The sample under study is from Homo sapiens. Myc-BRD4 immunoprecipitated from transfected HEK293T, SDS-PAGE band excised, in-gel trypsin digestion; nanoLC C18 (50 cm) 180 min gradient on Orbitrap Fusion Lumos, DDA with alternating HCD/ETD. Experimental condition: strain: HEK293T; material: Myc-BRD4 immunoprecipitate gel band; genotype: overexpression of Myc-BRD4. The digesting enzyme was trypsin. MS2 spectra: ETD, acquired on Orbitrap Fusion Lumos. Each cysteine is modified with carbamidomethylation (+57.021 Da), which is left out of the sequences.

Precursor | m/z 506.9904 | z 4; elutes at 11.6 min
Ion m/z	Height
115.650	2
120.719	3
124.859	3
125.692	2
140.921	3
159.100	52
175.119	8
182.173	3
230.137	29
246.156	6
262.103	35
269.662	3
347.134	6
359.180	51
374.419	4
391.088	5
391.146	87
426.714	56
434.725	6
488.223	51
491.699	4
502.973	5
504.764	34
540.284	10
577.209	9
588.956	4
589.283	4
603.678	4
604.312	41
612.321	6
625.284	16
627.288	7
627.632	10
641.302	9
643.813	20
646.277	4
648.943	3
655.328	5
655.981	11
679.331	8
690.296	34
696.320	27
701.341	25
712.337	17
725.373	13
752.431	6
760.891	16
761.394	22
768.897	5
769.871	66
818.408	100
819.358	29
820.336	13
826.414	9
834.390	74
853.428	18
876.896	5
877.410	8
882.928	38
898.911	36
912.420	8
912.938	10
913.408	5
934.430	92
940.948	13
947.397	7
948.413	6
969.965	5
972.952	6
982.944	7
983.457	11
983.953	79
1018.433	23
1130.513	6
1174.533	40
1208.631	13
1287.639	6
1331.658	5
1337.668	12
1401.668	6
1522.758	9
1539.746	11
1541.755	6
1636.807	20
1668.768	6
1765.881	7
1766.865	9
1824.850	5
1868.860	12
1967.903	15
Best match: EDEDALEQARRAHEEAR
ID confidence: 99%
Modifications: none
Calculated monoisotopic mass: 2023.9308 Da
Error: +0.9 ppm
Matched intensity: 73%
Bond coverage: 15 of 16
Precursor neutral mass: 2023.932 Da
What each peak is:
159.100: z1
175.119: y1
230.137: z2
246.156: y2
262.103: c2
359.180: z3
391.146: c3
426.714: z7 2+
488.223: z4
504.764: z8 2+
540.284: z9 2+
577.209: c5
588.956: z15 3+
604.312: z10 2+
625.284: z5
641.302: y5
690.296: c6
696.320: z6
701.341: c12 2+
712.337: y6
725.373: z12 2+
760.891: z13 2+
761.394: z13 2+ iso1
769.871: c13 2+
818.408: z14 2+
834.390: c14 2+
853.428: z7+H
882.928: z15 2+
898.911: c15 2+
934.430: c16 2+
947.397: c8
1018.433: c9
1174.533: c10
1208.631: z10+H
1337.668: z11+H
1401.668: c12
1636.807: z14+H